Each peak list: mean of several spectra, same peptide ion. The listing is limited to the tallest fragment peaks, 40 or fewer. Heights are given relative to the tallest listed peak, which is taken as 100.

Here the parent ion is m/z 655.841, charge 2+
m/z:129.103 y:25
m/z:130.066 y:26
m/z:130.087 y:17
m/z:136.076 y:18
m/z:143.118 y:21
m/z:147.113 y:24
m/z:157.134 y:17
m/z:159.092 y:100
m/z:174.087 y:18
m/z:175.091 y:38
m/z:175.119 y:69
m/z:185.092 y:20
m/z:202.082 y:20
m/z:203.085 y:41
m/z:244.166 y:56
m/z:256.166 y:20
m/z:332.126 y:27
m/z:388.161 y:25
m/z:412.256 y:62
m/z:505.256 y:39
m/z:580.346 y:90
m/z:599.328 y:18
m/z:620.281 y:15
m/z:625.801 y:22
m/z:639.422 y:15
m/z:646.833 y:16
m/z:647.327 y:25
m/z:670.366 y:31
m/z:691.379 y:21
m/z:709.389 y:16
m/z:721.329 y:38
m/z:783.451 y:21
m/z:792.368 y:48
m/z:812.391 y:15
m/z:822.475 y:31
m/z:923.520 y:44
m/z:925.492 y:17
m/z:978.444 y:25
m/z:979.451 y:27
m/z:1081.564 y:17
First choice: NSWTLEPAPAPK
ID confidence: 99%
Mods: none
Chemical formula: C60H91N15O18
Theoretical neutral mass: 1309.6667 Da
Bond coverage: 8 of 11
Annotated peaks: 147.113 y1 | 244.166 y2 | 412.256 y4 | 580.346 y6 | 709.389 y7 | 822.475 y8 | 923.520 y9 | 202.082 b2 | 388.161 b3 | 129.103 y1-H2O | 130.087 y1-NH3 | 691.379 y7-H2O | 979.451 b9-NH3 | 174.087 a2 | 646.833 precursor-H2O^2+ | 647.327 precursor-NH3^2+ | 159.092 imm. W

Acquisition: Species sampled: Escherichia coli. The fragments were produced by HCD.